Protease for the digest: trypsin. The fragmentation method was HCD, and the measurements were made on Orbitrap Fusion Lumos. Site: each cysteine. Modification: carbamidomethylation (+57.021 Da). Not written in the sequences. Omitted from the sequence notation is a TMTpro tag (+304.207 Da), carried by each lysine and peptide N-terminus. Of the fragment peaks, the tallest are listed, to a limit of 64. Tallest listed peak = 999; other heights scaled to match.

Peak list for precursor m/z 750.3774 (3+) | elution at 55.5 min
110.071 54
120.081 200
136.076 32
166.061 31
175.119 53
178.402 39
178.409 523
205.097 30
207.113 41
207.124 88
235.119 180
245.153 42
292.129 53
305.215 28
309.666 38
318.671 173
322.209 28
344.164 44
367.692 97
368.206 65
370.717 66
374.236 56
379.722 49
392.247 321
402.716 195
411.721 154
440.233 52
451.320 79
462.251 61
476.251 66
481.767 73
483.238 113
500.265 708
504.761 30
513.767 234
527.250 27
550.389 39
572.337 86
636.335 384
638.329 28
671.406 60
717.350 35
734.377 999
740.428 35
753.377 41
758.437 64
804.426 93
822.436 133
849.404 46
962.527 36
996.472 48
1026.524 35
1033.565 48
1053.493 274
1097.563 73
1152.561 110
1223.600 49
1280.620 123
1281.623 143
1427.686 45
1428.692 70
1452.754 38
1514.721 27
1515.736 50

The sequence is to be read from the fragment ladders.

Precursor m/z 750.3774, charge 3+, neutral mass 2248.110 Da.

We read the y series from the C-terminus, starting from water plus a proton (19.018):
y1 175.119: +156.101 = R
y? 500.265: +325.146 = a stretch of undetermined residues
y? 734.377: +234.112 = tentatively A + Y, or F + S, or H + P, order unknown
y? 849.404: +115.027 = D
y? 996.472: +147.068 = F
y? 1053.493: +57.021 = G
y? 1152.561: +99.068 = V
y? 1223.600: +71.039 = A
y? 1280.620: +57.020 = G
y? 1427.686: +147.066 = F
y? 1514.721: +87.035 = S
Going from the last y ion to the whole peptide (MH+): 734.40 = a stretch of undetermined residues

For the b series, read from the N-terminus and start from a proton (1.007):
b1 392.247: +391.240 = S with the terminal +304.21
b3 636.335: +244.088 = tentatively D + E, or M(+15.99) + P, order unknown
b5 822.436: +186.101 = tentatively S + V, order unknown
b7 1026.524: +204.088 = tentatively F + G, order unknown
b8 1097.563: +71.039 = A
b? 1515.736: +418.173 = a stretch of undetermined residues

b 636.335 plus y 1514.721 differs from the neutral mass plus two protons by 99.07 = V

What the steps support is S[gap 244.088]VSFGAVGFD[gap 234.112][gap 325.146]R; they leave the rest open.

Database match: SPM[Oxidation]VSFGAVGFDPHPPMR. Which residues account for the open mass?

244.088: PM[Oxidation], 244.088 by calculation
234.112: PH, 234.112 by calculation
325.146: PPM, 325.146 by calculation
Whole peptide: calculated 2248.109 Da, measured 2248.110.

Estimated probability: 0.99
Fragment annotation:
  110.071 H immonium
  120.081 F immonium
  175.119 y1
  205.097 FG internal
  207.124 PH-CO internal
  235.119 PH internal
  292.129 SFG internal
  305.215 intact tag
  344.164 PM[Oxidation]V internal
  367.692 y6^2
  392.247 b1
  483.238 y4-NH3
  500.265 y4
  527.250 y9^2
  572.337 b3-CH4SO
  636.335 b3
  671.406 b4-CH4SO
  717.350 y6-NH3
  734.377 y6
  758.437 b5-CH4SO
  804.426 b5-H2O
  822.436 b5
  849.404 y7
  962.527 b7-CH4SO
  996.472 y8
  1026.524 b7
  1033.565 b8-CH4SO
  1053.493 y9
  1097.563 b8
  1152.561 y10
  1223.600 y11
  1280.620 y12
  1281.623 y12+i
  1427.686 y13
  1428.692 y13+i
  1514.721 y14
  1515.736 b12